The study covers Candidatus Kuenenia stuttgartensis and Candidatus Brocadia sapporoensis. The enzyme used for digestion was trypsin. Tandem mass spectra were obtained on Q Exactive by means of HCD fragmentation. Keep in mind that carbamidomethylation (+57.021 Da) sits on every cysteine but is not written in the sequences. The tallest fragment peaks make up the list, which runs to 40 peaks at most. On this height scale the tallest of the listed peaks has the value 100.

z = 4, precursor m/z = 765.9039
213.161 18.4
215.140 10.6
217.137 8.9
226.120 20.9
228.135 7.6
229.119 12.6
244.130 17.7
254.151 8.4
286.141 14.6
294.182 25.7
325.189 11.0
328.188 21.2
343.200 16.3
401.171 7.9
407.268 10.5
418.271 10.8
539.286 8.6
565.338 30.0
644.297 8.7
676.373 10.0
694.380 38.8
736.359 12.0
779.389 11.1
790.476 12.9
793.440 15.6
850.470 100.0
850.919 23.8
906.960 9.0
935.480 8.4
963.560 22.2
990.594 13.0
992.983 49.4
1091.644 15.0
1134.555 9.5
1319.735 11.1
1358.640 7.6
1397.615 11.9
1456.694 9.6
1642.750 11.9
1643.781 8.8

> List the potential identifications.
DKVGEDTFEISHLLDLGDILGVEGTLFK (very high)

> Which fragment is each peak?
294.182 y2 +FK, 407.268 y3 +L, 565.338 y5 +GT, 694.380 y6 +E, 793.440 y7 +V, 850.470 y8 +G, 963.560 y9 +L, 244.130 b2 +DK, 343.200 b3 +V, 644.297 b6 +GED, 1358.640 b12, 736.359 b13^2 +L, 906.960 b16^2 +LDL, 935.480 b17^2 +G, 992.983 b18^2 +D, 676.373 y6-H2O, 226.120 b2-H2O, 325.189 b3-H2O, 215.140 int. TL, 229.119 int. LD, 286.141 int. VGE, 401.171 int. VGED

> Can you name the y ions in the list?
y2, y3, y5, y6, y7, y8 and y9.

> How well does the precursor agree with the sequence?
The computed m/z is 765.8999; the error is therefore +5.3 ppm.

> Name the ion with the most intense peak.
The annotation at m/z 850.470 is y8, which stands for the last 8 residues (GVEGTLFK), charge 1+.